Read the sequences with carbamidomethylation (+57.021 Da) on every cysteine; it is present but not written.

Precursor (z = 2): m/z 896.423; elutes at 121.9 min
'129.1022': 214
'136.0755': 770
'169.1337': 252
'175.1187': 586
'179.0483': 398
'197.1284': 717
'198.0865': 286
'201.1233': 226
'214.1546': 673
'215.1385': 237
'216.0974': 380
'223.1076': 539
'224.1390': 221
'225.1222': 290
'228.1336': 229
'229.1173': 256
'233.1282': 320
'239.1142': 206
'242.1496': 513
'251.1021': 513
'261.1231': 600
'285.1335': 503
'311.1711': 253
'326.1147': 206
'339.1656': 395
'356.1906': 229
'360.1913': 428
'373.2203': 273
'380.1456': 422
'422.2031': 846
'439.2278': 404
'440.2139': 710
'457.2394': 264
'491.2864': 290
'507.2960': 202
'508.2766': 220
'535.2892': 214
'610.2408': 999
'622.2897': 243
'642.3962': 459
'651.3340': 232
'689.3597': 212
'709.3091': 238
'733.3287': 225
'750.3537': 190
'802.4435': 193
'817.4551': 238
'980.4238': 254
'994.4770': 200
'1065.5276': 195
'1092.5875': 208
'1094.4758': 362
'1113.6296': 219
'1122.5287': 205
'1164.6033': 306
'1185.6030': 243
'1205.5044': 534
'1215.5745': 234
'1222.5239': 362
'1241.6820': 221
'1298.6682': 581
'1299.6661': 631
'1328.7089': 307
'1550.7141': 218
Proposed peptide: QLNTIQNAEAVHFFC (99%)
Elemental formula: C79H118N22O24S; Share of listed intensity explained: 35%; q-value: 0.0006; Specificity: one end was not made by the enzyme; Order not shown by the fragments: Q1-L2, A8-A10, H12-F13
Ions assigned:
m/z 179.0483: y1
m/z 326.1147: y2
m/z 610.2408: y4
m/z 709.3091: y5
m/z 980.4238: y8
m/z 1094.4758: y9
m/z 1222.5239: y10
m/z 1550.7141: y13
m/z 242.1496: b2
m/z 356.1906: b3
m/z 457.2394: b4
m/z 1205.5044: y10-NH3
m/z 224.1390: b2-H2O
m/z 225.1222: b2-NH3
m/z 339.1656: b3-NH3
m/z 439.2278: b4-H2O
m/z 440.2139: b4-NH3
m/z 1065.5276: b10-H2O
m/z 1164.6033: b11-H2O
m/z 651.3340: b12-H2O++
m/z 214.1546: a2

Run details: Species of origin: Mus musculus. Experimental condition: genotype: wild type. Cleaved with trypsin. Fragmentation by HCD; spectra measured on Q Exactive Plus.